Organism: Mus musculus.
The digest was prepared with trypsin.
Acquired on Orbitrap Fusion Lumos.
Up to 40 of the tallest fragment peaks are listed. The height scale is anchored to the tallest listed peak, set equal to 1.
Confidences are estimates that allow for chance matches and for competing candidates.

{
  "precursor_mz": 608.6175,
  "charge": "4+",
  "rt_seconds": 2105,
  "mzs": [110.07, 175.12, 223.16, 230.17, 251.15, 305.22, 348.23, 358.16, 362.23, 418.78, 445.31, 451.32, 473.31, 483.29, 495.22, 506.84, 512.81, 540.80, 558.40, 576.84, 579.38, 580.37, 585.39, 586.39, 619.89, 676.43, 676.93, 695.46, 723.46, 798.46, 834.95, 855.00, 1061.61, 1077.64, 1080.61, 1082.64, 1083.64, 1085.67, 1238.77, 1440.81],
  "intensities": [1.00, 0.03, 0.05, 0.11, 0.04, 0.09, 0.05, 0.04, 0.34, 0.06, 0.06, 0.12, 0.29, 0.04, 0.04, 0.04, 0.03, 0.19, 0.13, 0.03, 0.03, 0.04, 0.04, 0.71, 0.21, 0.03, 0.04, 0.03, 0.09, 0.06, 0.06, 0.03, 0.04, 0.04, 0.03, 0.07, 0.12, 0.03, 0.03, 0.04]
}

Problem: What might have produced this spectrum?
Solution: [+304.2071]-PALHIEDLPEK[+304.2071]EK[+304.2071] - high, 99%

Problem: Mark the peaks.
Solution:
110.07	immonium H
586.39	b3
362.23	b4++
473.31	b2
619.89	y5++
540.80	b7++
558.40	a3
451.32	y1
723.46	b4
305.22	intact tag
445.31	a2
418.78	b5++
798.46	y8++
223.16	int. LH-CO
358.16	int. IED
495.22	int. HIED
251.15	int. LH
506.84	y3++
483.29	b6++
580.37	y2
676.93	y6++ isotope
1080.61	b7
676.43	y6++
855.00	y9++
695.46	a4
1238.77	y5

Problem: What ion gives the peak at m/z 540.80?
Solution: m/z 540.80, ion b7++, the first 7 residues (PALHIED), charge 2+.

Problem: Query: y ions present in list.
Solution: y1, y2, y3, y5, y6, y8 and y9.

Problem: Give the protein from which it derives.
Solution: Guanine nucleotide-binding protein G(I)/G(S)/G(O) subunit gamma-11 (Gng11, P61953), residues 2 to 14.

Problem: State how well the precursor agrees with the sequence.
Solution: m/z calculated: 608.6149. Resulting error: +4.3 ppm.